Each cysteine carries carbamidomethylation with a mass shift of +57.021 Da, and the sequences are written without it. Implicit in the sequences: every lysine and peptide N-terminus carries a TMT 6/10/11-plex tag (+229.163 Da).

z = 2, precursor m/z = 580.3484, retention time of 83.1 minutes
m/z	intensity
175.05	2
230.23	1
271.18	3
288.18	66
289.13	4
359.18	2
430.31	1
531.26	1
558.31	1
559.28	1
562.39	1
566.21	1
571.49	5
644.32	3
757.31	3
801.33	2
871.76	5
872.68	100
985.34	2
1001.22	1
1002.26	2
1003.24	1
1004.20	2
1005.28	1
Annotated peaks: y1 +R (175.05), y2 +L (288.18), y7 (801.33), b4 (644.32), b5 +L (757.31), b6 +D (872.68), y2-NH3 (271.18), parent-H2O^2+ (571.49)
Call: EATLLDLR
Est. probability: 99%
Could also be: none close
Mods: only the fixed ones; Calculated monoisotopic mass: 1158.6811 Da; Explained intensity: 87%; Cleavages seen: 5 of 7; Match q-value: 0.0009; Protein's organism: Homo sapiens; Observed mass: 1158.682 Da; Order not fixed by the main ion series: A2-L4

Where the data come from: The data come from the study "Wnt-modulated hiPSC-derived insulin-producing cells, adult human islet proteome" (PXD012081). This one is from Homo sapiens. The sample: run type: fraction series; material: hiPSC-derived pancreatic endocrine cells and adult pancreatic islets (mixed in TMT pool); extract: basic pH reversed-phase peptide fraction. The proteins underwent trypsin digestion. Fragment spectra were generated by CID and measured on Orbitrap Fusion. The fragment scans are low resolution (about ±0.5 m/z).